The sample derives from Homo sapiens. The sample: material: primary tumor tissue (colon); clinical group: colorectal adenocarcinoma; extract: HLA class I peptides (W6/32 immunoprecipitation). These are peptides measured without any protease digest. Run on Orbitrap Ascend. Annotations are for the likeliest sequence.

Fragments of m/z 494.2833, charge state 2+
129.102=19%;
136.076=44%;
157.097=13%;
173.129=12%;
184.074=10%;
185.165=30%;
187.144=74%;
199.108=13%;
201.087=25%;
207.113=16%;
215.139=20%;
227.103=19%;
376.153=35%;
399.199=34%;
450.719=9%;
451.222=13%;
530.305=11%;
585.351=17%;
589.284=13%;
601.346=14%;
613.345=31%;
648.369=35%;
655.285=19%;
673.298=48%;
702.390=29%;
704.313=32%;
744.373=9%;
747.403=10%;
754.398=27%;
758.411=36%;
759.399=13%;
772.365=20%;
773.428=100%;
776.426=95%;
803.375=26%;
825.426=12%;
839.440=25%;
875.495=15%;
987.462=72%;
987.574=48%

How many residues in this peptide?
A total of 9 residues.

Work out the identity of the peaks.
530.305 (y4), 601.346 (y5), 702.390 (y6), 773.428 (y7), 215.139 (b2), 187.144 (a2)

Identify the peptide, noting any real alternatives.
TLATAINQR
Conf.: 99%
Other candidates: none in contention
Probably co-isolated: YAKLHPEM, charge 2, m/z 494.75; its peaks: 376.153 (y3), 613.345 (b5), 754.398 (y6), 825.426 (y7), 839.440 (b7)